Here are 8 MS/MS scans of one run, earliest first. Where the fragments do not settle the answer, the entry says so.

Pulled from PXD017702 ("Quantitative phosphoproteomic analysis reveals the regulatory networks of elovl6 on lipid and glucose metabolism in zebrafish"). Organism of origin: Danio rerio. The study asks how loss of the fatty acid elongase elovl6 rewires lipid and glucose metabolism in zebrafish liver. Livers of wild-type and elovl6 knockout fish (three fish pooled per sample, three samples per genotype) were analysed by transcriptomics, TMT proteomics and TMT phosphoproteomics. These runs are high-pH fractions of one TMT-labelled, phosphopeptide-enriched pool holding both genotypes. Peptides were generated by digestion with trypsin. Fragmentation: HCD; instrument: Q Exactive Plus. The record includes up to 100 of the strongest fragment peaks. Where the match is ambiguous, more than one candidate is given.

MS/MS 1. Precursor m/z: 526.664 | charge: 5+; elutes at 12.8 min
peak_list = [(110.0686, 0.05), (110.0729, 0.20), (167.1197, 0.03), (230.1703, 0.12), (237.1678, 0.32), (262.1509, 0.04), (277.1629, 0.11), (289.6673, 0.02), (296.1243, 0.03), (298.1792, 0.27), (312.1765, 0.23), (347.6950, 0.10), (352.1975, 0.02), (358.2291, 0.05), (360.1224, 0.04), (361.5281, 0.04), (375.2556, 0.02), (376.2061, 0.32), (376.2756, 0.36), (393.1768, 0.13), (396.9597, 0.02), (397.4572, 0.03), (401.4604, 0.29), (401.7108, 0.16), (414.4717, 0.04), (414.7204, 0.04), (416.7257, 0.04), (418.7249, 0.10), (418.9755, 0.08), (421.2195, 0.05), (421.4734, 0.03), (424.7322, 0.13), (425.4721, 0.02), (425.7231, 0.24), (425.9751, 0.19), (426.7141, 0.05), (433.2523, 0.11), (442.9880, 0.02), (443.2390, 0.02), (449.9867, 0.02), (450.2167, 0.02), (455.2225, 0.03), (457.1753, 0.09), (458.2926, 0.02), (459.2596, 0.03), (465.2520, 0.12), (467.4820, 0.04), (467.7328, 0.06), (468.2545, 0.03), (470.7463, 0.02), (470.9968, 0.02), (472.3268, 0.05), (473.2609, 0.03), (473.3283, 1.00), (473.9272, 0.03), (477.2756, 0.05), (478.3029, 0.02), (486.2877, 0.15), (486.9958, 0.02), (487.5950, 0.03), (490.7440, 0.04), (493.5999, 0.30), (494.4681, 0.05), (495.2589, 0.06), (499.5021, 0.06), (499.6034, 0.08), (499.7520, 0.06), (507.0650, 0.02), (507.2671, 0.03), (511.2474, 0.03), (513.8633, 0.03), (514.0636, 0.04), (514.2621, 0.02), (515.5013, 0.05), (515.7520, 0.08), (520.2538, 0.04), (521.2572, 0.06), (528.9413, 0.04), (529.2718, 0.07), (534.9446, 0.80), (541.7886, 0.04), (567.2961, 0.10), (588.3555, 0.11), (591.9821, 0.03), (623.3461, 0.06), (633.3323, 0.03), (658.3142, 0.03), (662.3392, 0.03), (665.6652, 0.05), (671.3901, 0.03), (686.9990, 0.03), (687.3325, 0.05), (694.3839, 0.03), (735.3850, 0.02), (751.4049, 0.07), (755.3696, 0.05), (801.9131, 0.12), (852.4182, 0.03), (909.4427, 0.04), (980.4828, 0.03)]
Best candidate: (tmt)-QQHAGPPHSHRGT(ph)PPM(ox)DPK(tmt) (likely, 70%) or (tmt)-QQHAGPPHS(ph)HRGTPPM(ox)DPK(tmt) (unlikely, 30%)
Species: Danio rerio
Identified fragments for the first candidate: 473.3283 y2, 376.2756 y1, 237.1678 y2(2+), 376.2061 b5(2+), 312.1765 b3(2+), 110.0729 imm. H, 486.2877 b2, 424.7322 b6(2+), 230.1703 intact tag, 801.9131 b13-H3PO4(2+), 465.2520 y6(2+), 588.3555 y3, 433.2523 y6-CH4SO(2+), 347.6950 b4(2+), 457.1753 internal-PPM(ox)D, 751.4049 b5, 623.3461 b3, 358.2291 b1, 541.7886 b8(2+), 416.7257 y5(2+), 514.0636 prec-CH4SO(5+) 13C, 360.1224 internal-PM(ox)D, 361.5281 b8(3+), 507.2671 b12(3+), 694.3839 b4, 513.8633 prec-CH4SO(5+), 473.2609 b7(2+), 671.3901 y4-CH4SO, 507.0650 prec-H3PO4(5+), 458.2926 a2, 514.2621 prec-CH4SO(5+) 13C2, 735.3850 y4

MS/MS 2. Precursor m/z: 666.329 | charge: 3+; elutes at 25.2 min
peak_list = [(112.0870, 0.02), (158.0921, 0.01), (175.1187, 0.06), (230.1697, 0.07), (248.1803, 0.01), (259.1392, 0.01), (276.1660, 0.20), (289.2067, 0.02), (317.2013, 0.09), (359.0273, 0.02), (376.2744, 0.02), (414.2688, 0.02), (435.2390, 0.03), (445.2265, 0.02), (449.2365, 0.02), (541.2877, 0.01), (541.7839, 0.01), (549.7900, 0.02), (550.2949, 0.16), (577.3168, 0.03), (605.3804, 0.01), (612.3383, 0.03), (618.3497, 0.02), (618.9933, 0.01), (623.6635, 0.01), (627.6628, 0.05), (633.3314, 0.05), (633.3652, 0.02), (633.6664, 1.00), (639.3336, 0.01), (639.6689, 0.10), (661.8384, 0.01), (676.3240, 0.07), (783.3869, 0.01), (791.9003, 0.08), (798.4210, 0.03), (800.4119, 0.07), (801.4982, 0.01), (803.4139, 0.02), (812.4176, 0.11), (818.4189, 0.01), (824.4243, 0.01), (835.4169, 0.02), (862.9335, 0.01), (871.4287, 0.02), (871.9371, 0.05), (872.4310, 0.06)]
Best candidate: (tmt)-SPYGPS(ph)PLGRPSSETR (confident, 99%)
Monoisotopic mass: 1995.9618 Da
Species: Danio rerio
Identified fragments: 633.6664 prec-H3PO4(3+), 276.1660 y2, 550.2949 y10(2+), 812.4176 b14-H3PO4(2+), 317.2013 b1, 791.9003 y15-H3PO4(2+), 676.3240 y6, 800.4119 b6-H3PO4, 230.1697 intact tag, 175.1187 y1, 633.3314 y12-H3PO4(2+), 577.3168 b3, 612.3383 b10-H3PO4(2+), 871.4287 y8-H2O, 289.2067 a1, 445.2265 y8(2+), 112.0870 imm. R-NH3, 862.9335 b15-H3PO4(2+), 541.7839 y10-NH3(2+), 661.8384 y13-H3PO4(2+), 541.2877 y10-H2O(2+), 158.0921 y1-NH3, 259.1392 y2-NH3

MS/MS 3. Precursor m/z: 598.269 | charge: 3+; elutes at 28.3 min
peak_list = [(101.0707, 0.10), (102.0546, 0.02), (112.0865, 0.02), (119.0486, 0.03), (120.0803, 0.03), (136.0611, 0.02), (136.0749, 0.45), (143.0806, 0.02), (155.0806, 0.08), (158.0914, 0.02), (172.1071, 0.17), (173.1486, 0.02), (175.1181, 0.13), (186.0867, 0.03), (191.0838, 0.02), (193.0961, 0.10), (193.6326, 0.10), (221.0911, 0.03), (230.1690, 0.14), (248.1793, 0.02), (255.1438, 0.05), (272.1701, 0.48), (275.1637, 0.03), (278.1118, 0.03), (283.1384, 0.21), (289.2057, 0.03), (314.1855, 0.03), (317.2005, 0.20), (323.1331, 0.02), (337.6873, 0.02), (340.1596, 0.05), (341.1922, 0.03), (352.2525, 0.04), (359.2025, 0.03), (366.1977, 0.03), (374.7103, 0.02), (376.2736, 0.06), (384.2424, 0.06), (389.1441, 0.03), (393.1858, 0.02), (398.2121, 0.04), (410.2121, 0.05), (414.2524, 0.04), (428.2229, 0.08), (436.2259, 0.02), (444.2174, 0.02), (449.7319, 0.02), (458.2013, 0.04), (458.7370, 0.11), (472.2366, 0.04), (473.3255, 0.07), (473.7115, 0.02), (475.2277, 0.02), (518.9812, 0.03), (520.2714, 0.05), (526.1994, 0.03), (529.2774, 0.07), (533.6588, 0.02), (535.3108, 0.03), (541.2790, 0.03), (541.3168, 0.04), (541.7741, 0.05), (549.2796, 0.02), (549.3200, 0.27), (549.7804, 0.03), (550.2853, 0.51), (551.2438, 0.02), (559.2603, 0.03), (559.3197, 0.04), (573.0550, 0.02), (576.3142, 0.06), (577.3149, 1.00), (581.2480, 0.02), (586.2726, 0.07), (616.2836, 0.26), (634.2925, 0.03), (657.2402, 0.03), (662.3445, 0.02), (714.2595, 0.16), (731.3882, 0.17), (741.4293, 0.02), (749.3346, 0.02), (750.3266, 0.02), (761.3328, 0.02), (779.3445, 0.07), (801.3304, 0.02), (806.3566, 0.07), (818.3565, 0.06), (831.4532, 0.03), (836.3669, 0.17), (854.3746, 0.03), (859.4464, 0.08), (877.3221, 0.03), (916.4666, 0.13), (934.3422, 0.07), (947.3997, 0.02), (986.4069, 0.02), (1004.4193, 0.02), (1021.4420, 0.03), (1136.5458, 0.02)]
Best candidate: (tmt)-SPYPGQGYGMSS(ph)PR (likely, 70%) or (tmt)-SPYPGQGYGMS(ph)SPR (unlikely, 25%)
Species: Danio rerio
Identified fragments for the first candidate: 577.3149 b3, 272.1701 y2, 136.0749 imm. Y, 549.3200 a3, 616.2836 y6-H3PO4, 283.1384 internal-PGQ, 317.2005 b1, 731.3882 b5, 836.3669 y8-H3PO4, 714.2595 y6, 230.1690 intact tag, 175.1181 y1, 916.4666 b7, 193.0961 internal-GY-CO, 101.0707 imm. Q, 859.4464 b6, 155.0806 internal-PG, 428.2229 y4-H3PO4, 934.3422 y8, 779.3445 y7-H3PO4, 340.1596 internal-PGQG, 255.1438 y2-NH3, 414.2524 b2, 526.1994 y4, 657.2402 y5, 1021.4420 y10-H3PO4, 831.4532 a6, 877.3221 y7, 278.1118 internal-GYG, 289.2057 a1, 221.0911 internal-GY, 341.1922 y3-H3PO4, 186.0867 internal-GQ, 559.2603 y5-H3PO4, 158.0914 y1-NH3, 112.0865 imm. R-NH3, 1136.5458 b9

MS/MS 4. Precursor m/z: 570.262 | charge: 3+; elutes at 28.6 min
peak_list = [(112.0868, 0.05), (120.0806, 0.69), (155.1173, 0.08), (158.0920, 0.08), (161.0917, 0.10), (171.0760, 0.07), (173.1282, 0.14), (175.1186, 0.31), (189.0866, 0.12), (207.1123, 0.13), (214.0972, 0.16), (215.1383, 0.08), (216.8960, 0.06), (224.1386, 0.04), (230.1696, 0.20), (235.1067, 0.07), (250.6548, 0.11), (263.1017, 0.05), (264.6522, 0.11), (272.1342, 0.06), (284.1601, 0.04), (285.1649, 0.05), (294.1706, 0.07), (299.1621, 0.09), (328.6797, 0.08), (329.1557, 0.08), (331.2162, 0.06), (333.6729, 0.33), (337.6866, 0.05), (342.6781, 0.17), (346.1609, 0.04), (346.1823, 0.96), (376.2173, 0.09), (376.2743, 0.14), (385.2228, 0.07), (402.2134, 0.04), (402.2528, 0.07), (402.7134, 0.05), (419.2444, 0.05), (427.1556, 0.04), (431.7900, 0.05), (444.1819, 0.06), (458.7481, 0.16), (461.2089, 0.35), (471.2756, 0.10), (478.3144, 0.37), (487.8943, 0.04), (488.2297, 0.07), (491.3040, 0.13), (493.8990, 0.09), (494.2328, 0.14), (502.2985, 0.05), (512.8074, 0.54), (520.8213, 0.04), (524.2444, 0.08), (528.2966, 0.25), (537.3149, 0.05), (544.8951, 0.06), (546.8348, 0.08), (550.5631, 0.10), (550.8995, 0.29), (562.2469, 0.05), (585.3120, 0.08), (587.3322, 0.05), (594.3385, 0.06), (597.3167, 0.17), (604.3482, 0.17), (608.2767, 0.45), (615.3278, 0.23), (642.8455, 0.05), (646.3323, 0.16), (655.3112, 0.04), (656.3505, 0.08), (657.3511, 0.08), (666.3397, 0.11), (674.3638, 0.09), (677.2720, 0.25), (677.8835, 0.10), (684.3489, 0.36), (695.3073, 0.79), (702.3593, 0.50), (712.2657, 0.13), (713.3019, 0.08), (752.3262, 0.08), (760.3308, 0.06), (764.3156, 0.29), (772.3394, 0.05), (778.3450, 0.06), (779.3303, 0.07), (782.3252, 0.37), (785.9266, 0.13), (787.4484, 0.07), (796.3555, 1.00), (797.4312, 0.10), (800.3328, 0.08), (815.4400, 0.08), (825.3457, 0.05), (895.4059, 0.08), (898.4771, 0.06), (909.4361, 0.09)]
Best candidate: (tmt)-TAS(ph)GSSITSFDGNR (confident, 98%)
Monoisotopic mass: 1707.7668 Da
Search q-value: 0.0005
Species: Danio rerio
Identified fragments: 796.3555 y7, 346.1823 y3, 695.3073 y6, 120.0806 imm. F, 702.3593 b6-H3PO4, 608.2767 y5, 782.3252 b6-H2O, 461.2089 y4, 175.1186 y1, 528.2966 b4-H3PO4, 615.3278 b5-H3PO4, 230.1696 intact tag, 207.1123 internal-SF-CO, 189.0866 internal-TS, 471.2756 b3-H3PO4, 161.0917 internal-TS-CO, 909.4361 y8, 815.4400 b7-H3PO4, 158.0920 y1-NH3, 800.3328 b6, 895.4059 b7-H2O, 329.1557 y3-NH3, 713.3019 b5, 215.1383 internal-IT, 171.0760 internal-TS-H2O, 235.1067 internal-SF, 402.2528 b2, 779.3303 y7-NH3, 272.1342 y2-NH3, 444.1819 y4-NH3, 331.2162 b1, 778.3450 y7-H2O, 263.1017 internal-FD, 112.0868 imm. R-NH3, 562.2469 y11-NH3(2+), 772.3394 a6

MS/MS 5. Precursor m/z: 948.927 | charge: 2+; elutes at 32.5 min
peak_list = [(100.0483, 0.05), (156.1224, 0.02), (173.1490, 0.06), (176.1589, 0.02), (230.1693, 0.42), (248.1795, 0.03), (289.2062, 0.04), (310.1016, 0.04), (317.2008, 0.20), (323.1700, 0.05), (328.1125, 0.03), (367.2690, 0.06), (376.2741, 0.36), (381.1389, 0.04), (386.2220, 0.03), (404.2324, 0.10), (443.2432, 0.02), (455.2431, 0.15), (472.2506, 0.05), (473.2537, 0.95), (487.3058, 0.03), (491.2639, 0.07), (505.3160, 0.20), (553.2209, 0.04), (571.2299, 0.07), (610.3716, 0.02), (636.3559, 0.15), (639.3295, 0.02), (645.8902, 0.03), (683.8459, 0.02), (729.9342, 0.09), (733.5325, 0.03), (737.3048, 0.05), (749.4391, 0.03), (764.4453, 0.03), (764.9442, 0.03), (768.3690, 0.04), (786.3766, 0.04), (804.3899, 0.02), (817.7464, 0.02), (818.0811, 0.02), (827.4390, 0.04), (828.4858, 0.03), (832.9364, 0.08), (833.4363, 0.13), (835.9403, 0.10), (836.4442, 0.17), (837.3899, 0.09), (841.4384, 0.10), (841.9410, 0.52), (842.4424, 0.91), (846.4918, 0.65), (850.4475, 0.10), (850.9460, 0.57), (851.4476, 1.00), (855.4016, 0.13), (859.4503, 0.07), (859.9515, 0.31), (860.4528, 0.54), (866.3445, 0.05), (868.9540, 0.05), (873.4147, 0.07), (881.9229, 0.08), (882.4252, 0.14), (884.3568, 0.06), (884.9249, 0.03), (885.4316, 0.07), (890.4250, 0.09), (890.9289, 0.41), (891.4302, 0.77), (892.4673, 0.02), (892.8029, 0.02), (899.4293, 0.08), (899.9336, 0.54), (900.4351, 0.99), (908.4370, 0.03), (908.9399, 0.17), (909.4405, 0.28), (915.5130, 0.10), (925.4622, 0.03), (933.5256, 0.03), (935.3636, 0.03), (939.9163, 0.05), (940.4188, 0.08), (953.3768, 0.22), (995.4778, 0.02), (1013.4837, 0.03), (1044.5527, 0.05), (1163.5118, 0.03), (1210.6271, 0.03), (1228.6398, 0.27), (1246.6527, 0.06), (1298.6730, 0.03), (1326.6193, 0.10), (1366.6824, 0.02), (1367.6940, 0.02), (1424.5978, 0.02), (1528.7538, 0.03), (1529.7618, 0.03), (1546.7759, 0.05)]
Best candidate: (tmt)-SSS(ph)PSES(ph)PLMEK(tmt) (confident, 98%)
Monoisotopic mass: 1895.8395 Da
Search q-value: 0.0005
Species: Danio rerio
Identified fragments: 900.4351 prec-H3PO4(2+) 13C, 473.2537 b3-H3PO4, 846.4918 y5, 899.9336 prec-H3PO4(2+), 230.1693 intact tag, 376.2741 y1, 1228.6398 y9-H3PO4, 953.3768 b7-H3PO4, 317.2008 b1, 505.3160 y2, 636.3559 y3, 1326.6193 y9, 404.2324 b2, 915.5130 y6-H3PO4, 940.4188 prec-H2O(2+) 13C, 571.2299 b3, 884.3568 b6, 737.3048 b5-H2O, 1044.5527 y7-H3PO4, 866.3445 b6-H2O, 939.9163 prec-H2O(2+), 786.3766 b6-H3PO4, 289.2062 a1, 553.2209 b3-H2O, 1013.4837 y6, 487.3058 y2-H2O, 386.2220 b2-H2O, 749.4391 y4, 1163.5118 b9-H3PO4, 828.4858 y5-H2O, 995.4778 y6-H2O

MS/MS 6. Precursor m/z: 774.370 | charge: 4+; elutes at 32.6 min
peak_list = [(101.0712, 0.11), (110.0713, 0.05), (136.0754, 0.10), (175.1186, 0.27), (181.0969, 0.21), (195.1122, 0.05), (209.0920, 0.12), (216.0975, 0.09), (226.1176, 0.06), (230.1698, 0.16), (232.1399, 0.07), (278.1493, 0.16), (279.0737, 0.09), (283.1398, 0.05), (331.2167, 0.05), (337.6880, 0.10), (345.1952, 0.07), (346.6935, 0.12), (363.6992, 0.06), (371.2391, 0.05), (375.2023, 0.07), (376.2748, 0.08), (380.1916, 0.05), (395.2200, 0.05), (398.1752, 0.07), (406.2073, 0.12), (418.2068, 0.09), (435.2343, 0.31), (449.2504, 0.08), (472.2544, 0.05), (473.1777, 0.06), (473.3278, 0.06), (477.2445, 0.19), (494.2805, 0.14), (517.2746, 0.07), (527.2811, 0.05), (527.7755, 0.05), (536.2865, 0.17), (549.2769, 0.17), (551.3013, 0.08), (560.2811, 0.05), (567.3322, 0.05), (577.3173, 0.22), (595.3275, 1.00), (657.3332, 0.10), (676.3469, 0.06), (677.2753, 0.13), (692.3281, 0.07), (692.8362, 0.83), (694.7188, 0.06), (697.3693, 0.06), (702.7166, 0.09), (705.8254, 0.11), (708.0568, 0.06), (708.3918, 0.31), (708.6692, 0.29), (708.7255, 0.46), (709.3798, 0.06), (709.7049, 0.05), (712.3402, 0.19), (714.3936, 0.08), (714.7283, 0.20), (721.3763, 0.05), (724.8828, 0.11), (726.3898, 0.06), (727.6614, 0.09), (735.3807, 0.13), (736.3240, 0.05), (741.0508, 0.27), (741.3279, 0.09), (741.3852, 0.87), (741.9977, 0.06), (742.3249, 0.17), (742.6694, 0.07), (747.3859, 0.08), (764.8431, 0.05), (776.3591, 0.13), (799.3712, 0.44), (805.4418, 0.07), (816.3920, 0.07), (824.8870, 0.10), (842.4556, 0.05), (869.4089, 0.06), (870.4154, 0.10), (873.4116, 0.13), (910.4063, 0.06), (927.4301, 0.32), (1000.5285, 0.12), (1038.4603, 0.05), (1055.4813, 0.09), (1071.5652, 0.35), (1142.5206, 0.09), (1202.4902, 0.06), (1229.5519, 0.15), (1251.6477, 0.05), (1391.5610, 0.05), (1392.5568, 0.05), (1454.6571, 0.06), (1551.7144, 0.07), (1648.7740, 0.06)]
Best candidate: (tmt)-TYTPPPNAPT(ph)PPPPQSSQQSYNPYR (confident, 99%)
Monoisotopic mass: 3093.4436 Da
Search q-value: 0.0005
Species: Danio rerio
Identified fragments: 595.3275 b3, 799.3712 y6, 1071.5652 b8, 927.4301 y7, 435.2343 y3, 175.1186 y1, 577.3173 b3-H2O, 477.2445 internal-PPPNA, 712.3402 y5, 549.2769 y4, 230.1698 intact tag, 1229.5519 y10, 494.2805 b2, 776.3591 y13(2+), 873.4116 y15(2+), 1000.5285 b7, 406.2073 internal-PPPN, 101.0712 imm. Q, 136.0754 imm. Y, 824.8870 y14(2+), 418.2068 y3-NH3, 1055.4813 y8, 1142.5206 y9, 1551.7144 y13, 517.2746 internal-PPPPQ, 1454.6571 y12, 1648.7740 y14, 473.1777 internal-PT(ph)PP, 910.4063 y7-NH3, 567.3322 a3, 1251.6477 b10-H3PO4, 380.1916 internal-PPNA, 331.2167 b1, 283.1398 internal-PNA, 1038.4603 y8-NH3

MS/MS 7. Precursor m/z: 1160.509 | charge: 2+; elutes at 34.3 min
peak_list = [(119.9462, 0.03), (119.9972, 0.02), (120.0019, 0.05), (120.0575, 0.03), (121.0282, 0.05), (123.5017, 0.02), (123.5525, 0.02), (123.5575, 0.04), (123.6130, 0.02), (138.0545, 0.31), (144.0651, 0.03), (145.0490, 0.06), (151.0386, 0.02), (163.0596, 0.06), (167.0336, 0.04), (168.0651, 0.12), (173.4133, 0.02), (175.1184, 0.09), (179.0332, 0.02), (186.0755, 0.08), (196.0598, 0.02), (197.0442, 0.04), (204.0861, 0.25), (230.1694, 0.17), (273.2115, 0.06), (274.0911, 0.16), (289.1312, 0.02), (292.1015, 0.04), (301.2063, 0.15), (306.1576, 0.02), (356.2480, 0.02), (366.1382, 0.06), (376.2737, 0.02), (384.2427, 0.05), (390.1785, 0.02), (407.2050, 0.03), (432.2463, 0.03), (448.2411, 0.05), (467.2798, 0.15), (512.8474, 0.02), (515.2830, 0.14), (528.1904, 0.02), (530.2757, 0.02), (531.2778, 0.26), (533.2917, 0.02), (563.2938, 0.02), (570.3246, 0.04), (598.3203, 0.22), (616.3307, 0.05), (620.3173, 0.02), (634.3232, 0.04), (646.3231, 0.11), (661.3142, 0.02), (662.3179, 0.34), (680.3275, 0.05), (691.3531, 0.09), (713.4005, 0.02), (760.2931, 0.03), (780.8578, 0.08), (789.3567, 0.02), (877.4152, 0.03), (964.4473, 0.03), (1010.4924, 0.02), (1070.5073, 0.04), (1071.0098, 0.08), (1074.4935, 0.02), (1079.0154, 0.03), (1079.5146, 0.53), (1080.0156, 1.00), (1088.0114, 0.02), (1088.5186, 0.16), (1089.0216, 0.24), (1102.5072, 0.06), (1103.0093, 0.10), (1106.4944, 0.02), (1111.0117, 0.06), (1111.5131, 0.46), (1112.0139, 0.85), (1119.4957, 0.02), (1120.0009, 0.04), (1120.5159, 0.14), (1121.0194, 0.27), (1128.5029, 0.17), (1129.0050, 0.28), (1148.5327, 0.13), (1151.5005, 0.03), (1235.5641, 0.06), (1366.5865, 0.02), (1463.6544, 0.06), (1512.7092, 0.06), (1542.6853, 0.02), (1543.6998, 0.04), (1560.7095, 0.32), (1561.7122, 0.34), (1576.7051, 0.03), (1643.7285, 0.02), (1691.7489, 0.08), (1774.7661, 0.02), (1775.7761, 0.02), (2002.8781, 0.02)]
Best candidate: (tmt)-AM(ox)T(ph)MPPMSPSSGEAGGVTMR (probable, 95%)
Monoisotopic mass: 2318.9972 Da
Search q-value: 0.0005
Species: Danio rerio
Identified fragments: 1112.0139 prec-H3PO4(2+) 13C, 1111.5131 prec-H3PO4(2+), 662.3179 b4-H3PO4, 1561.7122 y16 13C, 1560.7095 y16, 1129.0050 prec-CH4SO(2+) 13C, 531.2778 b3-H3PO4, 1128.5029 prec-CH4SO(2+), 230.1694 intact tag, 301.2063 b1, 1148.5327 y12, 175.1184 y1, 691.3531 y7, 780.8578 y16(2+), 1691.7489 y17, 273.2115 a1, 1235.5641 y13, 1463.6544 y15, 448.2411 b2, 384.2427 b2-CH4SO, 1543.6998 y16-H2O 13C, 877.4152 y9, 964.4473 y10, 407.2050 y3, 1151.5005 prec-H2O(2+), 760.2931 b4, 1542.6853 y16-H2O, 620.3173 y6, 1074.4935 b8-H3PO4, 289.1312 y2-NH3, 563.2938 y5, 306.1576 y2, 390.1785 y3-NH3

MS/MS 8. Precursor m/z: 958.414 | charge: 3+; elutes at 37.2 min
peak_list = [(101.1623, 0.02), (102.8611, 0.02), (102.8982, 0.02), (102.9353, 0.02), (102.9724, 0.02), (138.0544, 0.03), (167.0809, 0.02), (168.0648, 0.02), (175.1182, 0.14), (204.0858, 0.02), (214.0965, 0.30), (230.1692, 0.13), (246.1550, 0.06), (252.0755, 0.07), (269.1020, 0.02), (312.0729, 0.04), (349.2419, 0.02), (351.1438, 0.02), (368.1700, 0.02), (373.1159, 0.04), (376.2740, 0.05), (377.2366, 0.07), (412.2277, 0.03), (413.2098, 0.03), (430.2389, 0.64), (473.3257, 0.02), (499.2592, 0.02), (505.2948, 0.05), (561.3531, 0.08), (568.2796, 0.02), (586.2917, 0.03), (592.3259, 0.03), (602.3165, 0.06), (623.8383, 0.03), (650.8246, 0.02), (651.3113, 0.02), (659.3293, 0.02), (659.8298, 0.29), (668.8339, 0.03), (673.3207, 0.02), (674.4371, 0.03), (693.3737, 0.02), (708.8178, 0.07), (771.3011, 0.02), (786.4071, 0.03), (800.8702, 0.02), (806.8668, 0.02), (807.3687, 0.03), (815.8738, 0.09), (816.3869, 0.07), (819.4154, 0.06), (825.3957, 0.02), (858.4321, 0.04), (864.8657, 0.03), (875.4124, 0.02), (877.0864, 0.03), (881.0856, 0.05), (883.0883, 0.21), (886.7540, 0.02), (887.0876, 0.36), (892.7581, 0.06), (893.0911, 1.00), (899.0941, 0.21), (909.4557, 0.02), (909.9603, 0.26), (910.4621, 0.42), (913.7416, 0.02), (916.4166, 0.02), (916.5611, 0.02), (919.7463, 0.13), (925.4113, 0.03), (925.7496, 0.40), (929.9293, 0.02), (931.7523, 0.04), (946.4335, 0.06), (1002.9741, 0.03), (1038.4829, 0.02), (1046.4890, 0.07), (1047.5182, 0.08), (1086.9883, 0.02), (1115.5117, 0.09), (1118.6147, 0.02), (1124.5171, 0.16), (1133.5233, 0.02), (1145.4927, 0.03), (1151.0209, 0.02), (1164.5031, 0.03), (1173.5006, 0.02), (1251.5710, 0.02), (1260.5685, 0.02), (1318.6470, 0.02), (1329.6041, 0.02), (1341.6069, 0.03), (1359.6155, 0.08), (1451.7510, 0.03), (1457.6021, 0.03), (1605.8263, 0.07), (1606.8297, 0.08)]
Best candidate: (tmt)-FQSTGS(ph)LDRDPSEMELSSS(ph)PSAR (probable, 95%)
Monoisotopic mass: 2872.2190 Da
Species: Danio rerio
Identified fragments: 430.2389 y4, 925.7496 prec-H3PO4(3+), 659.8298 b10-H3PO4(2+), 175.1182 y1, 230.1692 intact tag, 815.8738 y15-H3PO4(2+), 1047.5182 b8-H3PO4, 1359.6155 y13-H3PO4, 816.3869 b13-H3PO4(2+), 377.2366 b1, 708.8178 b10(2+), 1046.4890 y10-H3PO4, 602.3165 b9-H3PO4(2+), 819.4154 b6-H3PO4, 246.1550 y2, 946.4335 b15-H3PO4(2+), 505.2948 b2, 1002.9741 b16-H3PO4(2+), 786.4071 y8-H3PO4, 413.2098 y4-NH3, 412.2277 y4-H2O, 1457.6021 y13, 1145.4927 b8, 864.8657 y15(2+), 586.2917 y6-H3PO4, 592.3259 b3, 499.2592 y5-H3PO4, 673.3207 y7-H3PO4, 693.3737 b4, 349.2419 a1, 929.9293 y17-H3PO4(2+), 651.3113 b9(2+), 771.3011 y7, 1173.5006 b19-H3PO4(2+), 1318.6470 b10-H3PO4